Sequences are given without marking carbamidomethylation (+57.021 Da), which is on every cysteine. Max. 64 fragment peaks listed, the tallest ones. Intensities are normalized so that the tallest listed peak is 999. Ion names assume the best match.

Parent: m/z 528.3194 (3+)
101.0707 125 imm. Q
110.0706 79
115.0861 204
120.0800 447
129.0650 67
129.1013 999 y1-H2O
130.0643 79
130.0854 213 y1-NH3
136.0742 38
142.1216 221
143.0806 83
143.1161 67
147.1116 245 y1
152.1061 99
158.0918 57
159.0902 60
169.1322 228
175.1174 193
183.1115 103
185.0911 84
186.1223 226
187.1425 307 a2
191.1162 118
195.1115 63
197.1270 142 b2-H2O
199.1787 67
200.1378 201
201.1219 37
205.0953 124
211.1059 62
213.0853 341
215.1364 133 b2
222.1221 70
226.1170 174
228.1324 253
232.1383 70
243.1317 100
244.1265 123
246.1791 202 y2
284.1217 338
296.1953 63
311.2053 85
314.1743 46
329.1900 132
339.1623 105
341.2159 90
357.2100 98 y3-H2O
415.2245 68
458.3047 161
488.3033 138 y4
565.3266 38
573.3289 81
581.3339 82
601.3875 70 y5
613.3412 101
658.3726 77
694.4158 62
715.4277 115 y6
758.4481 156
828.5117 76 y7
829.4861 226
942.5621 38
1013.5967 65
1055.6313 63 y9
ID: LTGKQVQLNILEVK (almost certain, 99%)
Modified residues: none
Elemental formula: C71H127N19O21
Calculated monoisotopic mass: 1581.9454 Da
Error: -5.7 ppm
Source protein: Small ribosomal subunit protein uS3 (rpsC, Q9L0D4)
Location: 93-106
Precursor neutral mass: 1581.936 Da

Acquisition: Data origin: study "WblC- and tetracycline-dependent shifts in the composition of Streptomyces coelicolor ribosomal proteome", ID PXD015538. The origin of the sample is Streptomyces coelicolor A3(2). The sample: strain: A3(2); material: 70S ribosome fraction; genotype: wild type; treatment: untreated. The peptides result from digestion with trypsin. These are HCD spectra acquired on Q Exactive.